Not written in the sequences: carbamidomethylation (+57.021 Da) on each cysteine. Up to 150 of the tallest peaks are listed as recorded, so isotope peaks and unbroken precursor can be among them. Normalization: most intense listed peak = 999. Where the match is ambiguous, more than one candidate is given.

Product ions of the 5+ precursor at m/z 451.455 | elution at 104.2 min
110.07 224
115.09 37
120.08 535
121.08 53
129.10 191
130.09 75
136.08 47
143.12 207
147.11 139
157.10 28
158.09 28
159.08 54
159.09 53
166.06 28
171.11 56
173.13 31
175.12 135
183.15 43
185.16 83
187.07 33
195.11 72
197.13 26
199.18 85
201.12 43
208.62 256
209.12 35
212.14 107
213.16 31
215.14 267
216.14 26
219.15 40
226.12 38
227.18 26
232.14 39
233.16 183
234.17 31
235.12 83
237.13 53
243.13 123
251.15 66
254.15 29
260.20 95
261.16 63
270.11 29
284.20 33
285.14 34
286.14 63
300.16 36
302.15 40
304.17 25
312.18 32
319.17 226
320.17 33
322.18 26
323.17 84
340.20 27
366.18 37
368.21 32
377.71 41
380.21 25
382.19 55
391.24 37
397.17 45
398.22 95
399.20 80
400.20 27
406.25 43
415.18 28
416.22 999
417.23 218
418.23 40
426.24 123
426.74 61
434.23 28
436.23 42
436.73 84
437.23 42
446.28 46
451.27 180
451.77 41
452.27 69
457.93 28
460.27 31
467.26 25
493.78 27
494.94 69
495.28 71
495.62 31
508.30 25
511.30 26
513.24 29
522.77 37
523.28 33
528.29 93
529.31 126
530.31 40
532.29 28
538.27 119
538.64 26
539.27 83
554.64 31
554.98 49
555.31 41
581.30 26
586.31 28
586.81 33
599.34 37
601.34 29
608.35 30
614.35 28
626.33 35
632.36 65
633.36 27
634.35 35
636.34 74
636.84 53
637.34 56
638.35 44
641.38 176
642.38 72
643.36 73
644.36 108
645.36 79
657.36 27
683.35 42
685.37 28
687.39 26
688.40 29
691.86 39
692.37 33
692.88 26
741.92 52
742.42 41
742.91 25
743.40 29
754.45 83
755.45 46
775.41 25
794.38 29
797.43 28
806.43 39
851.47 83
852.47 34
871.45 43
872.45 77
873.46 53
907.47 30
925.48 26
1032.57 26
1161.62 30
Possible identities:
#1 IEGLDIHFIHVKPPQLPSGR: firm, 99%
Modified residues: none
Calculated mass: 2252.2430 Da
Bonds covered: 13 of 19
Protein: Epoxide hydrolase 1 (Ephx1, Q9D379)
Taxon: Mus musculus
Neutral mass: 2252.239 Da
Stretches of unproven order: I1-E2, D5-F8, H10-K12
Explained peaks:
y4 416.22
Imm-F 120.08
a2 215.14
y4++ 208.62
y3 319.17
Imm-H 110.07
y4 iso1 417.23
int GL-CO 143.12
int FI-CO 233.16
int KPPQ 451.27
y1 175.12
y5 529.31
y8++ 426.24
b2 243.13
int PPQ 323.17
y8 851.47
y4-NH3 399.20
int PP 195.11
int KPPQ iso1 452.27
int IH 251.15
int GLD 286.14
int FI 261.16
y8++ iso1 426.74
int GL 171.11
Imm-F iso1 121.08
int HV 237.13
y7++ 377.71
y4 iso2 418.23
y3-NH3 302.15
y5 iso1 530.31
y2 232.14
int PQ 226.12
int DIH 366.18
b3 300.16
y4++ iso1 209.12
y8 iso1 852.47
int HF 285.14
y3 iso1 320.17
int EG 187.07
int FI-CO iso1 234.17
b8-H2O 907.47
y11++ 608.35
int DIHF 513.24
int EGLD 415.18
y1-NH3 158.09
y16+++ 614.35
y4-NH3 iso1 400.20
y6 657.36
a2 iso1 216.14
y5-H2O 511.30
b8 925.48
Probably co-isolated: IIGVFVDALPHVPEHR (4+, m/z 450.50): b2 227.18, b3 284.20, y2 312.18, y4 538.27, y5 637.34, y7 871.45

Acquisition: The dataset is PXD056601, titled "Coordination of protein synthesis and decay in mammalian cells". The sample was prepared from Mus musculus. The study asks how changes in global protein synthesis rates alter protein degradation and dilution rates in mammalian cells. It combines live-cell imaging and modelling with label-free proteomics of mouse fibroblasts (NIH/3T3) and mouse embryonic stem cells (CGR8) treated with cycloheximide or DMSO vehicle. Protease: trypsin. The instrument was Orbitrap Exploris 480, and the fragmentation method was HCD.